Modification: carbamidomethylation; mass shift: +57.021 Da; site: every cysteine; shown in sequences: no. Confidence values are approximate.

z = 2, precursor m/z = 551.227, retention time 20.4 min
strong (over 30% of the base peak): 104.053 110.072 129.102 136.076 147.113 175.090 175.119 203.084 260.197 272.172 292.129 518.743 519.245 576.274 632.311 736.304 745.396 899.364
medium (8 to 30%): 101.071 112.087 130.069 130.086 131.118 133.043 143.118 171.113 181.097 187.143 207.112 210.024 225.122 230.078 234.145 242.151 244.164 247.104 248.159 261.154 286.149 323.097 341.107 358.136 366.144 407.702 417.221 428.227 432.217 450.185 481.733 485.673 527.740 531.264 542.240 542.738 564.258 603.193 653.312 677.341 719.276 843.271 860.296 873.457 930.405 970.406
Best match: MAYCGSGNNK, probability 99%
Molecular formula: C43H68N14O16S2
Theoretical neutral mass: 1100.4379 Da
Intensity explained: 39%
Bond coverage: 8 of 9
Protein: 26S proteasome non-ATPase regulatory subunit 1 (PSMD1, Q99460)
Position in protein: 588-597
Residues the ladder does not order: G7-N8
Fragment assignments:
- imm Y, 136.08
- y6, 576.27
- y1-H2O, 129.10
- a2, 175.09
- y7, 736.30
- y5, 519.25
- b2, 203.08
- y8, 899.36
- y1, 147.11
- imm M, 104.05
- y9, 970.41
- imm C(cam), 133.04
- y1-NH3, 130.09
- y8 2+, 450.19
- y7-NH3, 719.28
- y2, 261.15
- y4, 432.22
- b3, 366.14

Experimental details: The sample was sourced from Homo sapiens. Experimental condition: material: colorectal tissue, microdissected cells (FFPE); clinical group: adenoma. Peptides were fragmented with HCD.